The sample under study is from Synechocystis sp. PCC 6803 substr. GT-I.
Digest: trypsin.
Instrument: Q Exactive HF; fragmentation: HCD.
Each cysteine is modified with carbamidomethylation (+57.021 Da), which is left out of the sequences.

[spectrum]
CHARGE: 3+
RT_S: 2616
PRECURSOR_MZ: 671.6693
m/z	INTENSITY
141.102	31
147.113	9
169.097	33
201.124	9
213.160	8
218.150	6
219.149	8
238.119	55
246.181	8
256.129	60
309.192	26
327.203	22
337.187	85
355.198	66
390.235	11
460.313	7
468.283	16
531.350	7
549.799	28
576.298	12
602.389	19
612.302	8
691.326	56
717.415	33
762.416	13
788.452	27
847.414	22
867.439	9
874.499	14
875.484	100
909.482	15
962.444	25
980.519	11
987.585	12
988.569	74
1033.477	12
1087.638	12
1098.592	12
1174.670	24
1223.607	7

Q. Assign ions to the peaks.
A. {"y1+": 147.113, "y2+": 218.150, "y4+": 390.235, "y6+": 576.298, "y7+": 691.326, "y9+": 847.414, "y10+": 962.444, "y11+": 1033.477, "b2+": 201.124, "b7+": 762.416, "b8+": 909.482, "b9+": 980.519, "b12+": 1223.607, "b12++": 612.302}

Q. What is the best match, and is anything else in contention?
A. LSPHN(deam)IVFAADGVDADTAAK
Estimated confidence: 0.90
Also possible: -

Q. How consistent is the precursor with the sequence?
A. Against the calculated m/z of 671.6690, the error is +0.5 ppm.

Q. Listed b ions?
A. b2, b7, b8, b9 and b12.